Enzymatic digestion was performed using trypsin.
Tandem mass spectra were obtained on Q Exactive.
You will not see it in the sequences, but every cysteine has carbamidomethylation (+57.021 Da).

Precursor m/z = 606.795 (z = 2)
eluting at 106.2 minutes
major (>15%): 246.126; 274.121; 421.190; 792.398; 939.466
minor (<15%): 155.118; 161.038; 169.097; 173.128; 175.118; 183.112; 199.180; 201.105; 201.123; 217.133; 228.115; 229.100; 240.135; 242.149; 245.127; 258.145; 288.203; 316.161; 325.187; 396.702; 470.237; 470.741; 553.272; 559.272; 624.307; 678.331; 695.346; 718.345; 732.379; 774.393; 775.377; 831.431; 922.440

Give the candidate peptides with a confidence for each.
CLFPAAGYGTR
Probability correct: 99%
Competing matches: nothing close

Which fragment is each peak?
169.097 int. PA; 175.118 y1; 217.133 int. FP-CO; 240.135 int. PAA; 245.127 int. FP; 246.126 a2; 274.121 b2; 316.161 y3-NH3; 396.702 y8²⁺; 421.190 b3; 470.237 y9²⁺; 553.272 y5; 624.307 y6; 695.346 y7; 774.393 y8-H2O; 775.377 y8-NH3; 792.398 y8; 922.440 y9-NH3; 939.466 y9

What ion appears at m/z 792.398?
The peak at m/z 792.398 is y8: the last 8 residues (PAAGYGTR), charge 1+.